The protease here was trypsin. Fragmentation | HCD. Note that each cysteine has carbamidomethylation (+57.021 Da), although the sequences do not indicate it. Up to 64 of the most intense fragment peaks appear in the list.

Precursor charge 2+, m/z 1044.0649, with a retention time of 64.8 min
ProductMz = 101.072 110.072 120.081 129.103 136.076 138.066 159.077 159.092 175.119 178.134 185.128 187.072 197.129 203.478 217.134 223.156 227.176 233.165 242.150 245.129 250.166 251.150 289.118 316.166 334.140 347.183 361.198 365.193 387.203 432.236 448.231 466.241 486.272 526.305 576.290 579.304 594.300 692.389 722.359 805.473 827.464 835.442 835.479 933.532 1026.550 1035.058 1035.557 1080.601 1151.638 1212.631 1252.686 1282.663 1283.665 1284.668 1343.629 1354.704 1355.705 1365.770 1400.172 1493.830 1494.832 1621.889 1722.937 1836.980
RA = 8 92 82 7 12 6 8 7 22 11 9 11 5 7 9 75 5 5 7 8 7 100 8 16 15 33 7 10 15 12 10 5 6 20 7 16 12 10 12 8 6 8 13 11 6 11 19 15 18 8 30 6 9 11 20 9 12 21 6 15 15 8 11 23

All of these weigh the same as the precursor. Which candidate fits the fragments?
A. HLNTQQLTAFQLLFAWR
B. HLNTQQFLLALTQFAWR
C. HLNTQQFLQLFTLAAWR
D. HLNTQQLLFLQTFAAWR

Final answer: A, HLNTQQLTAFQLLFAWR.

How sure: confident, 99%
Assigned peaks: 251.150 = b2 | 110.072 = immonium H | 120.081 = immonium F | 223.156 = a2 | 347.183 = b3-H2O | 1252.686 = y10 | 1836.980 = y15 | 175.119 = y1 | 1365.770 = y11 | 1035.557 = precursor-NH3²⁺ | 1151.638 = y9 | 579.304 = y4 | 1494.832 = y12 iso1 | 1080.601 = y8 | 1493.830 = y12 | 594.300 = b5 | 722.359 = b6 | 432.236 = y3 | 1284.668 = b11 iso2 | 933.532 = y7 | 1035.058 = precursor-H2O²⁺ | 1722.937 = y14 | 448.231 = b4-H2O | 365.193 = b3 | 692.389 = y5 | 1283.665 = b11 iso1 | 1621.889 = y13 | 805.473 = y6 | 101.072 = immonium Q | 835.442 = b7 | 361.198 = y2 | 242.150 = internal-QL | 159.092 = immonium W | 576.290 = b5-H2O | 1282.663 = b11 | 466.241 = b4 | 227.176 = internal-LL